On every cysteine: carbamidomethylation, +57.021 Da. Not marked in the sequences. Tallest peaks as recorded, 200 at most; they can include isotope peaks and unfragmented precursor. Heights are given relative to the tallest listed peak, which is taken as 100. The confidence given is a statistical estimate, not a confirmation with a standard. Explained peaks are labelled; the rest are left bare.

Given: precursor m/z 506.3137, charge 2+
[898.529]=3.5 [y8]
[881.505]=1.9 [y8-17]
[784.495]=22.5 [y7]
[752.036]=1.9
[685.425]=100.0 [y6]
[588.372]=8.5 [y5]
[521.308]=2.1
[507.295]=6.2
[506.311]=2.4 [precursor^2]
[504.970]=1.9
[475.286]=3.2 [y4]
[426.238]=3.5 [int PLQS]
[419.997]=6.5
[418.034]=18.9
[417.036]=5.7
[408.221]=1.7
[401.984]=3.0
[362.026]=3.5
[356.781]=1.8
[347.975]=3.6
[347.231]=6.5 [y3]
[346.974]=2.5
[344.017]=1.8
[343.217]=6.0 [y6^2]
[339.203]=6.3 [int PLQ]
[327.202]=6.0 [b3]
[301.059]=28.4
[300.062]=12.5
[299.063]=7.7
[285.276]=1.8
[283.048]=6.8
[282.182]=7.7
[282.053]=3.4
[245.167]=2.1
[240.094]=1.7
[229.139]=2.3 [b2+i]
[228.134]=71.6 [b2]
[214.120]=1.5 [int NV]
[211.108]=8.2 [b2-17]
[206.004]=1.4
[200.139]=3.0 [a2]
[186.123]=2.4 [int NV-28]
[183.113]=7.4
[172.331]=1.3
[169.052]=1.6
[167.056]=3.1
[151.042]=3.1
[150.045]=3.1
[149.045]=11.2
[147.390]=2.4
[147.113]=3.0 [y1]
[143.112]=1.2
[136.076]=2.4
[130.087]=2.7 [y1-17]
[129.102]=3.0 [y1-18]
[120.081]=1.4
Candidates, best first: {"LNVPLQSLK": 0.99}
Elemental formula: C46H82N12O13; Explained intensity: 61%; Cleavages seen: 7 of 8; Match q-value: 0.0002; From protein: Breast cancer type 1 susceptibility protein-like isoform X1 (LOC113497643, A0A7E5VXI2); Position in protein: 66-74; Protein's organism: Trichoplusia ni; Order taken from the database: S7-L8

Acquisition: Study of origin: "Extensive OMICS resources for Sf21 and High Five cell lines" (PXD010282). Species listed for the study: Spodoptera frugiperda and Trichoplusia ni. The sample: strain: High Five; material: cells; extract: tryptic peptides, high pH reversed-phase prefractionated; method: MaxQuant Andromeda peak list, HCD FTMS. Digested with trypsin. Processing: isotope clusters collapsed and converted to charge 1; other peaks left as measured.